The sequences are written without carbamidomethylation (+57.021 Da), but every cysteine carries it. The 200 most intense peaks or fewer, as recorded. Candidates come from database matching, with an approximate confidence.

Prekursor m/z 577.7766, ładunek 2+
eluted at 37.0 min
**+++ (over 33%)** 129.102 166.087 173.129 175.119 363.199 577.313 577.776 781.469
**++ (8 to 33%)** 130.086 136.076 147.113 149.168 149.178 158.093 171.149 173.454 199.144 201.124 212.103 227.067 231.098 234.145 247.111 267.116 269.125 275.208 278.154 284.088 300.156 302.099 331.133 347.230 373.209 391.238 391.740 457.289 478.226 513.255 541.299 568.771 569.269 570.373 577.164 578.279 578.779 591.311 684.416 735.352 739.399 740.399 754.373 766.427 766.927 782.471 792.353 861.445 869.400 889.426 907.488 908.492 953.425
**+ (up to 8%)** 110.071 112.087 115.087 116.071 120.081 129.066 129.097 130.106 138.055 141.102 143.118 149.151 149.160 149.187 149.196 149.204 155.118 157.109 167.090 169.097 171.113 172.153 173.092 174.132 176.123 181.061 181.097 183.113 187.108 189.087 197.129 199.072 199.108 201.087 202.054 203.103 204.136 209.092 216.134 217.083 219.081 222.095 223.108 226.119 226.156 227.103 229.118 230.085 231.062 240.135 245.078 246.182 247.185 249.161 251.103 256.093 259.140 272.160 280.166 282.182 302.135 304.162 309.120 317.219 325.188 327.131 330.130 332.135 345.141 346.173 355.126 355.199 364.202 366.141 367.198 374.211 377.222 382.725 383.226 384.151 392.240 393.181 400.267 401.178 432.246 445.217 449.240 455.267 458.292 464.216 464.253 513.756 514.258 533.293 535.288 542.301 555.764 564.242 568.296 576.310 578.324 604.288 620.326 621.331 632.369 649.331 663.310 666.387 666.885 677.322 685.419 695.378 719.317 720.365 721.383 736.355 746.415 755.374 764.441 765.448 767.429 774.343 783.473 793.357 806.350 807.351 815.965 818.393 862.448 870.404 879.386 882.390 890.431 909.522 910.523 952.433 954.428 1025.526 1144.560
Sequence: ERDYIDSTR
Certainty: 0.99
PTMs: none | Chemical formula: C47H75N15O19 | Precursor error: +2.0 ppm | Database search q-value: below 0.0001 | Taxon: Fusobacterium nucleatum | Neutral mass: 1153.539 Da | Residues whose order the peaks leave open: none
Matched peaks:
112.087	imm. R-NH3
136.076	imm. Y
157.109	y1-H2O
158.093	y1-NH3
175.119	y1
176.123	y1 iso1
259.140	y2-NH3
269.125	b2-NH3
346.173	y3-NH3
363.199	y3
364.202	y3 iso1
384.151	b3-NH3
401.178	b3
478.226	y4
513.255	y8++
513.756	y8++ iso1
514.258	y8++ iso2
564.242	b4
568.771	prec-H2O++
569.269	prec-H2O++ iso1
577.776	prec++
578.279	prec++ iso1
578.779	prec++ iso2
591.311	y5
649.331	a5
677.322	b5
754.373	y6
755.374	y6 iso1
774.343	b6-H2O
792.353	b6
793.357	b6 iso1
869.400	y7
870.404	y7 iso1
879.386	b7
Likely co-fragmented peptide: EDGAPNIGPKR (2+), giving b2 245.078, b3 302.099, y3 400.267, y4 457.289, y5 570.373, y6 684.416, y7 781.469, y9 909.522

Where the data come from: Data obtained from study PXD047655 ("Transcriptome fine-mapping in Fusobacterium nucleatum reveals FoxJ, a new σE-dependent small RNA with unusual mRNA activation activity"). The biological material was derived from Fusobacterium nucleatum subsp. nucleatum ATCC 23726. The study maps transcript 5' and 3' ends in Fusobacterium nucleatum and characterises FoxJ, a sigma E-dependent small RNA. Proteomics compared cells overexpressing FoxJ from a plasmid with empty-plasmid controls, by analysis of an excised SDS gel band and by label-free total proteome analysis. The protease here was trypsin. Mass spectrometer Orbitrap Fusion, fragmentation HCD.